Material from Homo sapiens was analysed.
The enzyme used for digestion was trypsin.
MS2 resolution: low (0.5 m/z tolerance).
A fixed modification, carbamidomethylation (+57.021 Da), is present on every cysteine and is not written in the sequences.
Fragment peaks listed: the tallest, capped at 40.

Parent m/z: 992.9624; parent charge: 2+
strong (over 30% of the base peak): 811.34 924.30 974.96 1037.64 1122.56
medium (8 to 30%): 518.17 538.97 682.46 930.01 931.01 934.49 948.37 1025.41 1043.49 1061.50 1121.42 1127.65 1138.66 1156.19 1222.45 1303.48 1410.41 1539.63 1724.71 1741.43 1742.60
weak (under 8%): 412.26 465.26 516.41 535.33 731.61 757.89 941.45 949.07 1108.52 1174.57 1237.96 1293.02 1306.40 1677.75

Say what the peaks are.
535.33 = y4, 682.46 = y5, 811.34 = y6, 924.30 = y7, 1037.64 = y8, 1108.52 = y9, 1222.45 = y10, 1410.41 = y12, 1539.63 = y13, 948.37 = b9, 1061.50 = b10, 1174.57 = b11, 1303.48 = b12, 1741.43 = b15, 518.17 = y4-17, 1306.40 = y11-17, 1043.49 = b10-18, 1724.71 = b15-17, 1742.60 = b15 isotope

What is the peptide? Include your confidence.
ESQTESTNAILEM(+15.99)QYPK, secure

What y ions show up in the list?
y4, y5, y6, y7, y8, y9, y10, y12 and y13.